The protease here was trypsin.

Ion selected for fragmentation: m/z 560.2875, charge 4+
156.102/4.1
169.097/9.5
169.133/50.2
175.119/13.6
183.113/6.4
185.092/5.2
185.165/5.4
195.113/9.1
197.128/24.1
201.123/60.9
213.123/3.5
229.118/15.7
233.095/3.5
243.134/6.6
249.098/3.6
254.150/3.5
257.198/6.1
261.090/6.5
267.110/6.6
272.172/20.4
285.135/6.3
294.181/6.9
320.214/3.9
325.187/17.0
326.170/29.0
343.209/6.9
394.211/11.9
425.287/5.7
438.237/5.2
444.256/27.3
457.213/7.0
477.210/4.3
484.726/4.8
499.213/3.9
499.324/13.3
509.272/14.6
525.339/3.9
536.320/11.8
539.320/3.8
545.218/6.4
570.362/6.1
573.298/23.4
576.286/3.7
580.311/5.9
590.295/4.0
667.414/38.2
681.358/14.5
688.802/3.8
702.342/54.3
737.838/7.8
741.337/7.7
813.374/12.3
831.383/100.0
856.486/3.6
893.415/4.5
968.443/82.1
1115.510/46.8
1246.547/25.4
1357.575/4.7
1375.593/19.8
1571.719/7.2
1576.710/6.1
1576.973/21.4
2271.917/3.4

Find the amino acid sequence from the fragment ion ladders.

The precursor ion at m/z 560.2875 carries charge 4+, so its neutral mass is 2237.121 Da.

The y series is read from the C-terminus and starts from water plus a proton (19.018):
y1 175.119: +156.101 = R
y2 272.172: +97.053 = P
y3 343.209: +71.037 = A
y4 444.256: +101.047 = T
y5 573.298: +129.042 = E
y6 702.342: +129.044 = E
y7 831.383: +129.041 = E
y8 968.443: +137.060 = H
y9 1115.510: +147.067 = F
y10 1246.547: +131.037 = M
y11 1375.593: +129.046 = E
y13 1571.719: +196.126 = a gap that fits P + V (order open)
Whole peptide (MH+) minus the last y ion: 666.41 = an open gap

With a proton (1.007) as the starting point, the b ladder from the N-terminus reads:
b2 257.198: +256.191 = perhaps K + K
b4 499.324: +242.126 = a gap that fits E + L/I, or K + N (order open)
b6 667.414: +168.090 = a gap that fits A + P (order open)

From these steps alone: [256.191 Da][242.126 Da][168.090 Da][196.126 Da]EMFHEEETAPR.

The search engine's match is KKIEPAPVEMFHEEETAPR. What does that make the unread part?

The gap of 256.191 is KK, calculated 256.190.
The gap of 242.126 is IE, calculated 242.127.
The gap of 168.090 is PA, calculated 168.090.
The gap of 196.126 is PV, calculated 196.121.
The whole peptide comes to 2237.115 Da, against 2237.121 measured.

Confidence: very high, 99%
Peak annotations: 169.097 [int(PA)]; 169.133 [int(PV-CO)]; 175.119 [y1+]; 197.128 [int(PV)]; 201.123 [int(VE-CO)]; 229.118 [int(VE)]; 233.095 [int(EM-CO)]; 243.134 [int(IE)]; 249.098 [int(HE-H2O)]; 257.198 [b2+]; 261.090 [int(EM)]; 267.110 [int(HE)]; 272.172 [y2+]; 285.135 [int(FH)]; 326.170 [int(PVE)]; 343.209 [y3+]; 444.256 [y4+]; 457.213 [int(PVEM)]; 484.726 [y8++]; 499.324 [b4+]; 545.218 [int(EMFH)]; 573.298 [y5+]; 667.414 [b6+]; 702.342 [y6+]; 737.838 [y12++]; 741.337 [int(PVEMFH)]; 813.374 [y7-H2O+]; 831.383 [y7+]; 968.443 [y8+]; 1115.510 [y9+]; 1246.547 [y10+]; 1357.575 [y11-H2O+]; 1375.593 [y11+]; 1571.719 [y13+]